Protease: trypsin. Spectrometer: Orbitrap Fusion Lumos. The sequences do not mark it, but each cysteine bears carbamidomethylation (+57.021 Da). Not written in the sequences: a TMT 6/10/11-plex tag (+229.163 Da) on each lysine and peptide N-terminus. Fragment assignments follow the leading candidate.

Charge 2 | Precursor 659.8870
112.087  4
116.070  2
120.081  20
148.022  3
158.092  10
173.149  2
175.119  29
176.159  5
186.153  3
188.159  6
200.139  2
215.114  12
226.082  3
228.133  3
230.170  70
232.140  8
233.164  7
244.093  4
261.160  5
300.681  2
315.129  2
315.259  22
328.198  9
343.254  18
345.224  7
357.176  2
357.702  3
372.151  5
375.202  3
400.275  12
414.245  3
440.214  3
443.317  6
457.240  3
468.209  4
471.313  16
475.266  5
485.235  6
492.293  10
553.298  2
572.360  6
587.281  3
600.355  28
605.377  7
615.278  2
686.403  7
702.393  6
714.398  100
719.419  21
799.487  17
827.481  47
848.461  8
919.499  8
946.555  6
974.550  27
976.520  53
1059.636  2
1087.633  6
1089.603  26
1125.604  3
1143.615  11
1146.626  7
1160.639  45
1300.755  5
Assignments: 112.09 [immonium R-NH3], 120.08 [immonium F], 158.09 [y1-NH3], 175.12 [y1], 200.14 [internal NI-CO], 215.11 [y2-NH3], 226.08 [internal EN-H2O], 228.13 [internal NI], 230.17 [cleaved tag], 232.14 [y2], 233.16 [internal IF-CO], 244.09 [internal EN], 261.16 [internal IF], 315.13 [internal AEN], 315.26 [a1], 328.20 [y3-NH3], 343.25 [b1], 345.22 [y3], 357.18 [internal ENI], 372.15 [internal GAEN], 375.20 [internal NIF], 400.28 [b2], 443.32 [a3], 471.31 [b3], 475.27 [y4-NH3], 492.29 [y4], 572.36 [a4], 600.36 [b4], 605.38 [y5], 686.40 [a5], 702.39 [y6-NH3], 714.40 [b5], 719.42 [y6], 799.49 [a6], 827.48 [b6], 848.46 [y7], 919.50 [y8], 946.56 [a7], 974.55 [b7], 976.52 [y9], 1059.64 [a8], 1087.63 [b8]
Possible peptides: {"LGAENIFLGR": "99%"}
Chemical formula: C57[13C]4H100N15[15N]O16; Precursor error: -1.0 ppm; Share of listed intensity explained: 81%; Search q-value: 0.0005; Order not fixed by the main ion series: none